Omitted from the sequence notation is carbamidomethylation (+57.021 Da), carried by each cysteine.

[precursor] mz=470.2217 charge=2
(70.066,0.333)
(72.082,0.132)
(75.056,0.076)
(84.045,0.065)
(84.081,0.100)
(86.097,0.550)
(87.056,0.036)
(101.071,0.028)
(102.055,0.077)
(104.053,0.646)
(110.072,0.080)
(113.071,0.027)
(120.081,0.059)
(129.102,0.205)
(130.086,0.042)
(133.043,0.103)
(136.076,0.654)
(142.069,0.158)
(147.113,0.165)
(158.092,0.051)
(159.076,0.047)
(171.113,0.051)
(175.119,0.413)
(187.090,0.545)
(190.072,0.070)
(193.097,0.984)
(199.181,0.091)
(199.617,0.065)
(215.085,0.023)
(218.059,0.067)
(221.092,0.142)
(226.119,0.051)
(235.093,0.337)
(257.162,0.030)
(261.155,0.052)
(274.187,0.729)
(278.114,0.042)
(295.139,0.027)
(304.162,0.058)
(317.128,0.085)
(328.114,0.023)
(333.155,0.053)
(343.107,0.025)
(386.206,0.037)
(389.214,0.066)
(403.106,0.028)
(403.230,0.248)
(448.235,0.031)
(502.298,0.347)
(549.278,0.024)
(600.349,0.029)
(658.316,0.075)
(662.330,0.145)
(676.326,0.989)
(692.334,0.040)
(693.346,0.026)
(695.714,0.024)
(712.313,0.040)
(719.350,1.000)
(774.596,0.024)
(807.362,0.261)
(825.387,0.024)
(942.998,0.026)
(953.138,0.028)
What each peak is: V immonium at 72.08, E-H2O immonium at 84.05, E immonium at 102.06, C(cam) immonium at 133.04, Y immonium at 136.08, y1-NH3 at 158.09, y1 at 175.12, a2 at 193.10, b2 at 221.09, b3 at 278.11, y2 at 304.16, internal GCV at 317.13, y3-NH3 at 386.21, y3 at 403.23, y4 at 502.30, y5 at 662.33, y6 at 719.35
Candidate: GYGCVVER
Match confidence: 99%
Chemical formula: C39H62N12O13S
Calculated mass: 938.4280 Da
Precursor mass error: +0.9 ppm
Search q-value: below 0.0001
Measured neutral mass: 938.429 Da
Order not shown by the fragments: G1-Y2

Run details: The sample originates from Schistosoma mansoni. Sample details: material: esophageal fragment; time: adult, 45 days after mouse infection. Proteins were proteolysed with trypsin.